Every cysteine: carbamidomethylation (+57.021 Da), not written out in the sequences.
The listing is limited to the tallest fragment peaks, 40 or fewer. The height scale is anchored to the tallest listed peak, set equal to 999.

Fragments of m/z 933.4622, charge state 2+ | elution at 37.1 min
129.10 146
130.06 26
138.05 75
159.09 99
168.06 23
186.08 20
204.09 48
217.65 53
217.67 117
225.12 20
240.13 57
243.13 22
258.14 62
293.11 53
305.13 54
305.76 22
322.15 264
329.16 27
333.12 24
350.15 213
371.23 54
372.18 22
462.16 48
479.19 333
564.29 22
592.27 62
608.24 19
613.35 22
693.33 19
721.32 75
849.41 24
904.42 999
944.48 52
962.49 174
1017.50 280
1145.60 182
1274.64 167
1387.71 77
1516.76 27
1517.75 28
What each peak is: {"159.09": "W immonium", "225.12": "internal-EI-H2O", "240.13": "internal-EK-H2O", "243.13": "internal-EI", "258.14": "internal-EK", "293.11": "internal-YE", "322.15": "a2", "329.16": "y3", "350.15": "b2", "371.23": "internal-IEK", "479.19": "b3", "564.29": "y10-H2O 2+", "592.27": "b4", "721.32": "b5", "849.41": "b6", "904.42": "y8", "944.48": "b7-H2O", "962.49": "b7", "1017.50": "y9", "1145.60": "y10", "1274.64": "y11", "1387.71": "y12", "1516.76": "y13", "1517.75": "y13 iso1"}
Proposed peptide: WYEIEKIPTTFEN(-nh3)GR [0.35]; anything else [0.65]

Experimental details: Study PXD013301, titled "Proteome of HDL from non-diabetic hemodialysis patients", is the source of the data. organism=Homo sapiens. Conditions of this sample: material: HDL from plasma; clinical group: hemodialysis, non-diabetic. Protein cleavage by trypsin. Measured on Q Exactive.